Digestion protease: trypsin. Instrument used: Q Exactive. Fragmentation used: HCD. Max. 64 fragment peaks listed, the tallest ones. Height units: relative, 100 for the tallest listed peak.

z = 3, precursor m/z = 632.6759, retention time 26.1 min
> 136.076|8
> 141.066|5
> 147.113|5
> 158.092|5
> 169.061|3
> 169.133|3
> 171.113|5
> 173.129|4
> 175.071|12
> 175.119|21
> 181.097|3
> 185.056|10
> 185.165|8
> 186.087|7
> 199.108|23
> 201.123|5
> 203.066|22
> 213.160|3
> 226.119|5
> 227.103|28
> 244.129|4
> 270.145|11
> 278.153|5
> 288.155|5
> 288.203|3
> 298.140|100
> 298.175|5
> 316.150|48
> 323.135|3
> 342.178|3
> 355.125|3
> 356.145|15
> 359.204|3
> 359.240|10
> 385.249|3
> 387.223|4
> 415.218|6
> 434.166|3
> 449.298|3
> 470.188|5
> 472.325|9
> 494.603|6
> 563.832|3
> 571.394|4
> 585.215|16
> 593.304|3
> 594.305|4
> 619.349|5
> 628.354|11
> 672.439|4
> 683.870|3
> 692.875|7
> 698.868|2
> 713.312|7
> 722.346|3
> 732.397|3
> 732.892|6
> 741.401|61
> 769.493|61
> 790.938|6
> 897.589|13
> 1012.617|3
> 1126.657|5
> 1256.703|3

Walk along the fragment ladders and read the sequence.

The neutral mass of the precursor (m/z 632.6759, 3+) is 1895.006 Da.

y ions in order from the C-terminus, measured from water plus a proton (19.018):
y1 175.119: +156.101 = R
y2 288.203: +113.084 = L/I
y3 359.240: +71.037 = A
y4 472.325: +113.085 = L/I
y5 571.394: +99.069 = V
y6 672.439: +101.045 = T
y7 769.493: +97.054 = P
y8 897.589: +128.096 = K
y9 1012.617: +115.028 = D
y10 1126.657: +114.040 = N
End of the y ladder to MH+: 769.36 = an unassigned stretch

b series, read from the N-terminus, beginning at a proton (1.007):
b2 203.066: +202.059 = a mass that would fit A + M, or D + S
b3 316.150: +113.084 = L/I
b4 415.218: +99.068 = V

Between the cleavages of b 415.218 and y 1126.657, by the precursor mass: 355.15 = an unassigned stretch

These steps get as far as <202.059>LV<355.15>NDKPTVLALR, leaving the gaps open. Leu and Ile weigh the same, so both are written L.

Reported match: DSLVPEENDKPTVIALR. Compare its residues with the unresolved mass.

202.059: DS, 202.059 by calculation
355.15: PEE, 355.138 by calculation
Total: 1895.000 Da calculated, 1895.006 Da from the precursor.

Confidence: 0.99
Assignments:
ion	m/z
y1-NH3	158.092
int PT-CO	171.113
int SL-CO	173.129
a2	175.071
y1	175.119
int PT-H2O	181.097
b2-H2O	185.056
int LV-CO	185.165
int PT	199.108
int SL	201.123
b2	203.066
int LV	213.160
int PE	227.103
int DK	244.129
a3	288.155
y2	288.203
b3-H2O	298.140
int PTV	298.175
b3	316.150
int PEE	356.145
y3	359.240
y7(2+)	385.249
a4	387.223
b4	415.218
y8(2+)	449.298
int PEEN	470.188
y4	472.325
y10(2+)	563.832
y5	571.394
int PEEND	585.215
y11-H2O(2+)	619.349
y11(2+)	628.354
y6	672.439
y12-H2O(2+)	683.870
y12(2+)	692.875
int PEENDK	713.312
y13-H2O(2+)	732.397
y13-NH3(2+)	732.892
y13(2+)	741.401
y7	769.493
y14(2+)	790.938
y8	897.589
y9	1012.617
y10	1126.657